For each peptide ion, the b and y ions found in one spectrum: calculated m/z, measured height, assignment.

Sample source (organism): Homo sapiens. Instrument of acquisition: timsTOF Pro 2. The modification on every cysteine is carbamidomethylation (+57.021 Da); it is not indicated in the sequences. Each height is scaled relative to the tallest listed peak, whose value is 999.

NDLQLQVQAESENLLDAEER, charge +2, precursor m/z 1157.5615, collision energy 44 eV
```
304.162/921 y2
343.161/999 b3
471.220/675 b4
504.241/285 y4
584.304/726 b5
712.362/337 b6
732.352/130 y6
845.436/363 y7
959.479/298 y8
1010.527/272 b9
1226.601/298 b11
```

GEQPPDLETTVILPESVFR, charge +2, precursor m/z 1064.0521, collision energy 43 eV
```
412.183/893 b4
508.288/426 y4
734.383/959 y6
737.346/480 b7
847.467/626 y7
866.389/919 b8
960.551/999 y8
1068.484/146 b10
1167.553/306 b11
1261.715/613 y11
1280.637/133 b12
1393.721/679 b13
```

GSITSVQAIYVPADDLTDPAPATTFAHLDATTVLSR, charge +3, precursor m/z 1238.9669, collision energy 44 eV
```
545.293/661 b6
673.352/225 b7
744.389/661 b8
857.473/408 b9
862.463/183 y8
934.997/999 y18^2
992.510/549 y19^2
1020.536/77 b10
1043.034/401 y20^2
1119.604/267 b11
1157.090/77 y22^2
1298.648/197 y25^2
1330.711/70 y12
1429.714/394 y27^2
1431.759/267 y13
1486.256/84 y28^2
1521.775/162 y29^2
1585.804/422 y30^2
```

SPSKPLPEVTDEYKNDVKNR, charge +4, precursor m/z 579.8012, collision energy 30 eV
```
272.124/141 b3
289.162/141 y2
354.208/197 b7^2
373.201/165 y6^2
400.219/124 b4
417.257/46 y3
418.729/121 b8^2
437.249/202 y7^2
468.263/202 b9^2
497.272/91 b5
516.325/262 y4
518.780/232 y8^2
518.787/763 b10^2
576.301/78 b11^2
583.302/189 y9^2
610.356/351 b6
631.352/119 y5
640.815/559 y10^2
640.822/269 b12^2
691.339/999 y11^2
707.409/50 b7
740.873/401 y12^2
745.395/193 y6
805.394/284 y13^2
836.451/368 b8
853.921/319 y14^2
873.490/186 y7
900.936/210 b16^2
910.463/150 y15^2
935.520/137 b9
958.989/156 y16^2
1036.553/139 y8
1036.567/48 b10
1066.553/61 y18^2
1151.594/56 b11
1165.596/54 y9
1280.623/59 y10
1280.637/69 b12
```

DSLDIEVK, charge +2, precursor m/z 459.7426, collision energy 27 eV
```
203.066/104 b2
246.181/174 y2
316.150/18 b3
375.224/81 y3
431.177/149 b4
488.308/261 y4
544.261/42 b5
603.335/999 y5
673.304/161 b6
716.419/726 y6
772.372/93 b7
803.451/83 y7
```